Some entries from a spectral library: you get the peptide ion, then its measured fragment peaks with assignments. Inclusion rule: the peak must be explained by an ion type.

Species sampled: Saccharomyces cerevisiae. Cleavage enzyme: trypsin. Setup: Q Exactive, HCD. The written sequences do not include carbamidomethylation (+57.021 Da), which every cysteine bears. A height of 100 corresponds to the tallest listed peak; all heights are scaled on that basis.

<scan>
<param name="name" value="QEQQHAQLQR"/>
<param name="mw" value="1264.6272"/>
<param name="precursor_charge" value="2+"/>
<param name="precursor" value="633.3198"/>
<peak_list>
<peak mz="752.413" intensity="46" assignment="y6"/>
<peak mz="624.810" intensity="100" assignment="parent-NH3++"/>
<peak mz="624.311" intensity="51" assignment="parent-H2O++"/>
<peak mz="615.351" intensity="40" assignment="y5"/>
<peak mz="544.321" intensity="11" assignment="y4"/>
<peak mz="416.262" intensity="13" assignment="y3"/>
<peak mz="386.171" intensity="11" assignment="b3"/>
<peak mz="303.175" intensity="14" assignment="y2"/>
<peak mz="241.081" intensity="7" assignment="b2-NH3"/>
<peak mz="240.097" intensity="24" assignment="b2-H2O"/>
<peak mz="175.118" intensity="34" assignment="y1"/>
<peak mz="112.087" intensity="7" assignment="imm. R-NH3"/>
<peak mz="110.071" intensity="12" assignment="imm. H"/>
<peak mz="101.071" intensity="15" assignment="a1"/>
</peak_list>
</scan>
Posterior probability: 0.99

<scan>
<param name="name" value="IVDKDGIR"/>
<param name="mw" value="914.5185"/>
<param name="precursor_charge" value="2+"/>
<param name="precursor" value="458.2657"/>
<peak_list>
<peak mz="802.444" intensity="8" assignment="y7"/>
<peak mz="703.375" intensity="40" assignment="y6"/>
<peak mz="588.345" intensity="14" assignment="y5"/>
<peak mz="460.249" intensity="11" assignment="y4"/>
<peak mz="449.753" intensity="5" assignment="parent-NH3++"/>
<peak mz="401.725" intensity="12" assignment="y7++"/>
<peak mz="352.189" intensity="9" assignment="y6++"/>
<peak mz="345.223" intensity="23" assignment="y3"/>
<peak mz="343.186" intensity="2" assignment="y6-H2O++"/>
<peak mz="294.676" intensity="2" assignment="y5++"/>
<peak mz="244.128" intensity="4" assignment="internal DK"/>
<peak mz="215.102" intensity="4" assignment="internal VD"/>
<peak mz="213.159" intensity="10" assignment="b2"/>
<peak mz="187.107" intensity="29" assignment="internal VD-CO"/>
<peak mz="185.164" intensity="47" assignment="a2"/>
<peak mz="175.118" intensity="17" assignment="y1"/>
<peak mz="173.055" intensity="4" assignment="internal DG"/>
<peak mz="158.092" intensity="2" assignment="y1-NH3"/>
<peak mz="112.087" intensity="3" assignment="imm. R-NH3"/>
<peak mz="88.040" intensity="5" assignment="imm. D"/>
<peak mz="86.097" intensity="100" assignment="imm. L/I"/>
<peak mz="84.081" intensity="26" assignment="imm. K-NH3"/>
<peak mz="72.081" intensity="25" assignment="imm. V"/>
</peak_list>
</scan>
Posterior probability: 0.99

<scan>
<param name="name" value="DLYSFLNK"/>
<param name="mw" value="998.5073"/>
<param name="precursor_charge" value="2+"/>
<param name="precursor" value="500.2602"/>
<peak_list>
<peak mz="771.406" intensity="17" assignment="y6"/>
<peak mz="608.344" intensity="13" assignment="y5"/>
<peak mz="521.304" intensity="4" assignment="y4"/>
<peak mz="374.235" intensity="6" assignment="y3"/>
<peak mz="261.155" intensity="20" assignment="y2"/>
<peak mz="244.129" intensity="5" assignment="y2-NH3"/>
<peak mz="243.144" intensity="2" assignment="y2-H2O"/>
<peak mz="235.106" intensity="6" assignment="internal SF"/>
<peak mz="229.119" intensity="12" assignment="b2"/>
<peak mz="228.132" intensity="2" assignment="internal LN"/>
<peak mz="207.114" intensity="4" assignment="internal SF-CO"/>
<peak mz="201.123" intensity="100" assignment="a2"/>
<peak mz="147.112" intensity="17" assignment="y1"/>
<peak mz="136.076" intensity="37" assignment="imm. Y"/>
<peak mz="130.086" intensity="8" assignment="y1-NH3"/>
<peak mz="129.102" intensity="17" assignment="y1-H2O"/>
<peak mz="120.081" intensity="50" assignment="imm. F"/>
<peak mz="88.040" intensity="2" assignment="a1"/>
<peak mz="86.096" intensity="73" assignment="imm. L/I"/>
<peak mz="84.081" intensity="15" assignment="imm. K-NH3"/>
</peak_list>
</scan>
Posterior probability: 0.99

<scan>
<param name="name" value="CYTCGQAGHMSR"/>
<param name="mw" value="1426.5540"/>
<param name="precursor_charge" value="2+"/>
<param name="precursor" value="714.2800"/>
<peak_list>
<peak mz="1104.458" intensity="52" assignment="y10"/>
<peak mz="1003.405" intensity="50" assignment="y9"/>
<peak mz="843.400" intensity="44" assignment="y8"/>
<peak mz="786.355" intensity="13" assignment="y7"/>
<peak mz="705.780" intensity="7" assignment="parent-NH3++"/>
<peak mz="658.304" intensity="32" assignment="y6"/>
<peak mz="625.253" intensity="9" assignment="y11-H2O++"/>
<peak mz="587.271" intensity="29" assignment="y5"/>
<peak mz="530.246" intensity="10" assignment="y4"/>
<peak mz="425.148" intensity="34" assignment="b3"/>
<peak mz="393.186" intensity="9" assignment="y3"/>
<peak mz="324.100" intensity="24" assignment="b2"/>
<peak mz="296.107" intensity="100" assignment="a2"/>
<peak mz="262.086" intensity="8" assignment="internal TC"/>
<peak mz="175.118" intensity="24" assignment="y1"/>
<peak mz="133.042" intensity="7" assignment="a1"/>
</peak_list>
</scan>
Posterior probability: 0.99

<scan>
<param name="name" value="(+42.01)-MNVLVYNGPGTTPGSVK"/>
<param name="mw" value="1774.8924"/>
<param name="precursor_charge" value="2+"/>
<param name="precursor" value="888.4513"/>
<peak_list>
<peak mz="1372.719" intensity="8" assignment="y14-NH3"/>
<peak mz="1160.574" intensity="7" assignment="y12-NH3"/>
<peak mz="1014.528" intensity="7" assignment="y11"/>
<peak mz="900.480" intensity="19" assignment="y10"/>
<peak mz="843.463" intensity="22" assignment="y9"/>
<peak mz="599.320" intensity="16" assignment="b5"/>
<peak mz="588.326" intensity="7" assignment="y6"/>
<peak mz="500.254" intensity="53" assignment="b4"/>
<peak mz="487.285" intensity="53" assignment="y5"/>
<peak mz="387.170" intensity="100" assignment="b3"/>
<peak mz="359.173" intensity="31" assignment="a3"/>
<peak mz="288.100" intensity="56" assignment="b2"/>
<peak mz="174.058" intensity="9" assignment="b1"/>
<peak mz="147.112" intensity="5" assignment="y1"/>
</peak_list>
</scan>
Posterior probability: 0.99

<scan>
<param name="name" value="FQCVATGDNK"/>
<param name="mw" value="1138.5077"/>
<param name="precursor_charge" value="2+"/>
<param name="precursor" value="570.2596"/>
<peak_list>
<peak mz="864.385" intensity="23" assignment="y8"/>
<peak mz="704.356" intensity="13" assignment="y7"/>
<peak mz="605.290" intensity="23" assignment="y6"/>
<peak mz="534.248" intensity="15" assignment="y5"/>
<peak mz="488.218" intensity="6" assignment="y9-NH3++"/>
<peak mz="436.166" intensity="5" assignment="b3"/>
<peak mz="433.205" intensity="7" assignment="y4"/>
<peak mz="276.133" intensity="30" assignment="b2"/>
<peak mz="261.155" intensity="21" assignment="y2"/>
<peak mz="260.105" intensity="5" assignment="internal CV"/>
<peak mz="259.108" intensity="15" assignment="b2-NH3"/>
<peak mz="248.140" intensity="4" assignment="a2"/>
<peak mz="232.113" intensity="4" assignment="internal CV-CO"/>
<peak mz="173.091" intensity="3" assignment="internal AT"/>
<peak mz="147.113" intensity="13" assignment="y1"/>
<peak mz="133.043" intensity="6" assignment="imm. C(cam)"/>
<peak mz="130.086" intensity="5" assignment="y1-NH3"/>
<peak mz="129.102" intensity="40" assignment="y1-H2O"/>
<peak mz="120.081" intensity="100" assignment="imm. F"/>
<peak mz="84.081" intensity="29" assignment="imm. K-NH3"/>
<peak mz="84.044" intensity="3" assignment="imm. Q-NH3"/>
</peak_list>
</scan>
Posterior probability: 0.99